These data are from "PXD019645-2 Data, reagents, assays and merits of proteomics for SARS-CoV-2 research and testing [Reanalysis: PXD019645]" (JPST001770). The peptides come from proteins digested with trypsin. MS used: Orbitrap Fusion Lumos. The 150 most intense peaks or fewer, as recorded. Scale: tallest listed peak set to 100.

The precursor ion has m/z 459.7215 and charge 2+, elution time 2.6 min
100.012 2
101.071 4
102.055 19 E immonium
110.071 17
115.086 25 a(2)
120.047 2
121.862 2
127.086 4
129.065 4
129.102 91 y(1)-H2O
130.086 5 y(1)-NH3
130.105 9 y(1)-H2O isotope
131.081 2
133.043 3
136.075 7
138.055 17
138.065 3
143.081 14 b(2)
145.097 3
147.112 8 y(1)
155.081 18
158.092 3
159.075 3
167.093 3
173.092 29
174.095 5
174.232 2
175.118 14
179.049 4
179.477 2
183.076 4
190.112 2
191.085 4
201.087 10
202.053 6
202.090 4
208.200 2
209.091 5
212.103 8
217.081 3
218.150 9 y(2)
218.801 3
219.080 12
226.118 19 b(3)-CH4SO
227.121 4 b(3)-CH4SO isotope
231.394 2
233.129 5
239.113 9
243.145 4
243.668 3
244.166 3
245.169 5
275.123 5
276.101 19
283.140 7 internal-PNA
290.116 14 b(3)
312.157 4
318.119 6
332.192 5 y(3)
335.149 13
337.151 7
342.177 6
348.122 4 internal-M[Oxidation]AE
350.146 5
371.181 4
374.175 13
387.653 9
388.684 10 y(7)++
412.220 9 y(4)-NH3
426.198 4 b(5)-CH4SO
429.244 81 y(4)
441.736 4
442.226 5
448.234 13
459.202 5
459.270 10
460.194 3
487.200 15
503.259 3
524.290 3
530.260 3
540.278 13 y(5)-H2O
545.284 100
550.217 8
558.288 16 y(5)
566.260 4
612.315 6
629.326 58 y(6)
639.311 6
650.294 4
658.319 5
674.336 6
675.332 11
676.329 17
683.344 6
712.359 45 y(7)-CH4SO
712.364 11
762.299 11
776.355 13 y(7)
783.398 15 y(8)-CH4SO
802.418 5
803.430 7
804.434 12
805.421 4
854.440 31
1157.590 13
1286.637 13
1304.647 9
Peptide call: AAM[Oxidation]AEPNAK
Conf.: 99%
Modifications: oxidation on M3
Elemental formula: C37H63N11O14S
Matched intensity: 42%
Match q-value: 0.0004